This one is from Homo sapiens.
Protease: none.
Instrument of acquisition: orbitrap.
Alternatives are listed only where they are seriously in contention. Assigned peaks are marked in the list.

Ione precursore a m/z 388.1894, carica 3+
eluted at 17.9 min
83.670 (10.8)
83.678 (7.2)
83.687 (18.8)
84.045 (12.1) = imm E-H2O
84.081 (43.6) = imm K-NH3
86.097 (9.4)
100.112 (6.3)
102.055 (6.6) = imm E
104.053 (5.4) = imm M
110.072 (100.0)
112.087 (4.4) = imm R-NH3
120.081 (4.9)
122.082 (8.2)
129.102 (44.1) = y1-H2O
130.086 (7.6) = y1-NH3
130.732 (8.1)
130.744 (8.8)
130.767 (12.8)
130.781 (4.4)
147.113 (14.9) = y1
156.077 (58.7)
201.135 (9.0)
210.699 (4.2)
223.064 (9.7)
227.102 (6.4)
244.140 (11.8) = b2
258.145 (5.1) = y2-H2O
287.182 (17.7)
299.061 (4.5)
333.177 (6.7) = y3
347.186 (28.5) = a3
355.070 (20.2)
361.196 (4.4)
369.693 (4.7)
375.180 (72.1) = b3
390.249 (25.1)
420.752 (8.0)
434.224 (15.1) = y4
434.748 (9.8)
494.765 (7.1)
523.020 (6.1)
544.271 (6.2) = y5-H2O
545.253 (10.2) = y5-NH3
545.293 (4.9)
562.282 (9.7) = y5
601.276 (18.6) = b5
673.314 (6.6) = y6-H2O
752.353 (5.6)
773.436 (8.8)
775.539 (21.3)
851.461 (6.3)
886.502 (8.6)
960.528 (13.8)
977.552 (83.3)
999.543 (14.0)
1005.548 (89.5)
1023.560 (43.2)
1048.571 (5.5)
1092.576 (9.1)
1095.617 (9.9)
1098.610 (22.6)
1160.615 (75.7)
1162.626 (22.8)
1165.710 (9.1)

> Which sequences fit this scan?
RSMPEQTGEK (confidence 99%)

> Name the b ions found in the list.
b2, b3 and b5.